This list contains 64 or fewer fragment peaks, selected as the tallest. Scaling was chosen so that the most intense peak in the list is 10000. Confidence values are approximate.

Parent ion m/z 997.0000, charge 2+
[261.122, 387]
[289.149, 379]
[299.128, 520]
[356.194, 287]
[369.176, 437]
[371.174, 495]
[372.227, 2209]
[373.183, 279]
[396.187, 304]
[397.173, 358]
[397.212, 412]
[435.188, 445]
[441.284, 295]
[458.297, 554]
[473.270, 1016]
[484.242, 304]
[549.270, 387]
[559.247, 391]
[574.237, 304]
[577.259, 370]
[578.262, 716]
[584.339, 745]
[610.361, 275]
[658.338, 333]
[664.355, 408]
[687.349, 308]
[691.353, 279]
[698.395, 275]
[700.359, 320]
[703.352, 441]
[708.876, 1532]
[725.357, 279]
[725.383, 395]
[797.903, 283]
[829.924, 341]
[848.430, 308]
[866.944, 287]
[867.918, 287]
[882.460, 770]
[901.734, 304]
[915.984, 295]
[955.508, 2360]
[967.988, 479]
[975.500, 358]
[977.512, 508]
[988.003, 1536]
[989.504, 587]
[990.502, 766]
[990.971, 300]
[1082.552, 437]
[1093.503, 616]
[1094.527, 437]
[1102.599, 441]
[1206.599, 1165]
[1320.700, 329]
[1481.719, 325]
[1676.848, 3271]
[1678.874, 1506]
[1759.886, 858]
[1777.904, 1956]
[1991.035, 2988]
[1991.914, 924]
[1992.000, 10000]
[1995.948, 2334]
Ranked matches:
1) NTTPYPLIENFTETPAGK: fairly confident
PTMs: none | Elemental formula: C90H137N21O30 | Calculated mass: 1991.9840 Da | Matched intensity: 35% | Bond coverage: 8 of 17 | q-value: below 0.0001 | From protein: MviM-like NAD-dependent oxidoreductase (CCNA_02094, A0A0H3CB32) | Organism: Caulobacter vibrioides | Measured neutral mass: 1991.985 Da | Order not fixed by the main ion series: N1-T2, P4-Y5, P6-L7, E9-F11, T12-E13, P15-K18
Ions assigned: 1676.85 y15 | 372.23 y4 | 1777.90 y16 | 988.00 prec-18^2 | 708.88 y13^2 | 1206.60 y11 | 473.27 y5 | 1759.89 y16-18 | 882.46 b8-18 | 584.34 internal-PYPLI | 1093.50 y10 | 703.35 y7 | 559.25 b5-18 | 289.15 a3 | 577.26 b5 | 397.17 b4-17 | 829.92 y15-18^2 | 700.36 y13-17^2 | 396.19 b4-18

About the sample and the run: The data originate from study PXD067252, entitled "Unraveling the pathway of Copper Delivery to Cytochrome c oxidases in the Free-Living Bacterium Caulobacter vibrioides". The sample is from Caulobacter vibrioides NA1000. Conditions of this sample: strain: NA1000; material: whole cells. Peptides were produced with trypsin as the protease. The measurements were made on timsTOF Pro.